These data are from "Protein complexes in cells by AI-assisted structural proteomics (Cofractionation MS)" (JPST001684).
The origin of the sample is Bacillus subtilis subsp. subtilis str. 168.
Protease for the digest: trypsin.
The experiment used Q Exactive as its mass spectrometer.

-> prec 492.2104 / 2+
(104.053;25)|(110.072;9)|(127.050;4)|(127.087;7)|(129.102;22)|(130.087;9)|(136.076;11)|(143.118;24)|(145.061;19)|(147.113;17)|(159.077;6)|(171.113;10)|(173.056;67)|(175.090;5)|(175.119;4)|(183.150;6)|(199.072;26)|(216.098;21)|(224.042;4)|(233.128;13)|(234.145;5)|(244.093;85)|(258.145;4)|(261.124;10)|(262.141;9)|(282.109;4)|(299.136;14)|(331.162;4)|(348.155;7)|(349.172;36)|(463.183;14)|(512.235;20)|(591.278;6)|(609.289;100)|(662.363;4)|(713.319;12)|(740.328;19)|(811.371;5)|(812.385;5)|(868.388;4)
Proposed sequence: N(deam)GAMPYSDK - 99%
Formula: C41H62N10O16S
Precursor error: -0.4 ppm
Explained intensity: 78%
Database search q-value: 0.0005
Protein match: Uncharacterized protein YitL (yitL, O06747)
Position in protein: 249-257
Order taken from the database: none
Matched peaks: 147.11 y1; 262.14 y2; 349.17 y3; 512.24 y4; 609.29 y5; 740.33 y6; 811.37 y7; 868.39 y8; 173.06 b2; 244.09 b3; 129.10 y1-H2O; 130.09 y1-NH3; 331.16 y3-H2O; 591.28 y5-H2O; 145.06 a2; 216.10 a3; 233.13 internal PY-CO; 261.12 internal PY; 348.16 internal PYS; 463.18 internal PYSD; 104.05 imm(M); 136.08 imm(Y)